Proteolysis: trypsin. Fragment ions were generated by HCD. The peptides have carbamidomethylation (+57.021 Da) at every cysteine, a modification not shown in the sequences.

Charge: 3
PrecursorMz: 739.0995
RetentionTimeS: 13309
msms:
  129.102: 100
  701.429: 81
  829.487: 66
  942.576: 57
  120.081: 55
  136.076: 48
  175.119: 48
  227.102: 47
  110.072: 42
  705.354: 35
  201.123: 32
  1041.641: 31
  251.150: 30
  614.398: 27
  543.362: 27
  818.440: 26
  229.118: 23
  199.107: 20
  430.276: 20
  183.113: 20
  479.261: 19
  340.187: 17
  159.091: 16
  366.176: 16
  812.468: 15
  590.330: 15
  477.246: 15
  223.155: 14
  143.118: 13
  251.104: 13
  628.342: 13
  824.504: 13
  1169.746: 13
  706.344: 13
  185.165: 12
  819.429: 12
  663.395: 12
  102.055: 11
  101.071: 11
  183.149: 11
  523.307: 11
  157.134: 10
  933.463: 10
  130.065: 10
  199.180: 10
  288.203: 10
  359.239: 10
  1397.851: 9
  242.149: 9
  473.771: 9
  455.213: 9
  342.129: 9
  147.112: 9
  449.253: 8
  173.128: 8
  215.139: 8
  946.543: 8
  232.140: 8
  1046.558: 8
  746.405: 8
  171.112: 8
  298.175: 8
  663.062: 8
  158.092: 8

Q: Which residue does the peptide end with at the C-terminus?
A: R, arginine.

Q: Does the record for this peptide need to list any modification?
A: No, none.

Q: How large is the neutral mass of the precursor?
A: The expression (m/z − 1.00728) × 3 evaluates to 2214.277 Da.

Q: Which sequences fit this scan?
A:
1. LDPELHLDIKVLQSALAAIR: near certain, 99%

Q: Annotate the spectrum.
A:
175.119,y1+ +R
288.203,y2+ +I
359.239,y3+ +A
430.276,y4+ +A
543.362,y5+ +L
614.398,y6+ +A
701.429,y7+ +S
829.487,y8+ +Q
942.576,y9+ +L
1041.641,y10+ +V
1169.746,y11+ +K
1397.851,y13+ +DI
824.504,y15++ +HL
663.062,y18+++ +PEL
229.118,b2+ +LD
455.213,b4+ +PE
705.354,b6+ +LH
818.440,b7+ +L
933.463,b8+ +D
1046.558,b9+ +I
158.092,y1-NH3+
812.468,y8-NH3+
201.123,a2+
298.175,a3+
199.107,internal PE-CO
223.155,internal LH-CO
227.102,internal PE
242.149,internal LQ
251.150,internal LH
340.187,internal PEL
342.129,internal DPE
366.176,internal HLD
477.246,internal PELH
479.261,internal LHLD
590.330,internal PELHL
101.071,Imm-Q
102.055,Imm-E
110.072,Imm-H
663.395,y18+++ 13C